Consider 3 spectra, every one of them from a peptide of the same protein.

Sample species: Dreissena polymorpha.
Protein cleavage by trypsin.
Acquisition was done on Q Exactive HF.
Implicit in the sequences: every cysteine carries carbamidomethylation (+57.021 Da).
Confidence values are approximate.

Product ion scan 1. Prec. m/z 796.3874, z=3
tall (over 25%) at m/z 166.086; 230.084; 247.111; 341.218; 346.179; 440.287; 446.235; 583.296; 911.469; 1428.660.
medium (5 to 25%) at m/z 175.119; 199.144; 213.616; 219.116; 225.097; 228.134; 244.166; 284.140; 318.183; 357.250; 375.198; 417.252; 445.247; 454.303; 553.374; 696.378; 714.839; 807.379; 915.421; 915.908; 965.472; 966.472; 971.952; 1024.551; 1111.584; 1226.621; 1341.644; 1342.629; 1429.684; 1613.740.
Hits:
1. VM(ox)VVITDGQSDDSINTLHAAER (prob. 99%)
Fragment annotation: y(1) = 175.119; y(3) = 375.198; y(4) = 446.235; y(5) = 583.296; y(6) = 696.378; y(8) = 911.469; y(9) = 1024.551; y(10) = 1111.584; y(11) = 1226.621; y(12) = 1341.644; y(13) = 1428.660; y(13)++ = 714.839; y(15) = 1613.740; y(15)++ = 807.379; y(17)++ = 915.421; y(18)++ = 971.952; b(2) = 247.111; b(3) = 346.179; b(4) = 445.247; a(2) = 219.116; a(3) = 318.183; a(4) = 417.252; VV internal = 199.144; IN internal = 228.134

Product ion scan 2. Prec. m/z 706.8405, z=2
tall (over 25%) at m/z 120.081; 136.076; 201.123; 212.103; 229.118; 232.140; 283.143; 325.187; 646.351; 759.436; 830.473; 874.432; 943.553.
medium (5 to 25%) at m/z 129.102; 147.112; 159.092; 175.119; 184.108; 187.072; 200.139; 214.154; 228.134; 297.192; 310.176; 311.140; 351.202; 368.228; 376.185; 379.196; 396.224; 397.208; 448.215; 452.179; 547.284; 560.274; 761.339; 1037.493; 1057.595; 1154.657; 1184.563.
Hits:
1. VEFYLNSYSYK (prob. 99%)
Fragment annotation: y(1) = 147.112; y(2) = 310.176; y(3) = 397.208; y(4) = 560.274; y(6) = 761.339; y(7) = 874.432; y(8) = 1037.493; y(9) = 1184.563; b(2) = 229.118; b(3) = 376.185; y(1)-H2O = 129.102; y(3)-H2O = 379.196; a(2) = 201.123; NSYS internal = 452.179; immonium F = 120.081; immonium Y = 136.076

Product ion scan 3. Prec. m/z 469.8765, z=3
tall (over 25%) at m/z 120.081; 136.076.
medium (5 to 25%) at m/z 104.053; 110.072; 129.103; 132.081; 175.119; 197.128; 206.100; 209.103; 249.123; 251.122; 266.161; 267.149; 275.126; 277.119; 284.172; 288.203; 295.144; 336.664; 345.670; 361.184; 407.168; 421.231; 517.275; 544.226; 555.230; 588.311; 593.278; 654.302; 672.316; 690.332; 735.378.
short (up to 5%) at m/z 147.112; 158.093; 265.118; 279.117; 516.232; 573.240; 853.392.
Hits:
1. MFFEYPGDHHK (prob. 99%)
Fragment annotation: y(1) = 147.112; y(2) = 284.172; y(3) = 421.231; y(5) = 593.278; y(6) = 690.332; y(6)++ = 345.670; y(7) = 853.392; b(2) = 279.117; b(4) = 555.230; y(1)-H2O = 129.103; y(2)-H2O = 266.161; y(2)-NH3 = 267.149; y(6)-H2O = 672.316; y(6)-H2O++ = 336.664; a(2) = 251.122; FE-CO internal = 249.123; HH internal = 275.126; FE internal = 277.119; FF internal = 295.144; PGDH internal = 407.168; PGDHH internal = 544.226; immonium M = 104.053; immonium H = 110.072; immonium F = 120.081; immonium Y = 136.076

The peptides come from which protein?
Uncharacterized protein (DPMN_163179, A0A9D4ERL0).

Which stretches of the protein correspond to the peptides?
VEFYLNSYSYK (238-248), VMVVITDGQSDDSINTLHAAER (292-313), MFFEYPGDHHK (586-596).

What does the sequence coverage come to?
Coverage 6% (44/724 residues).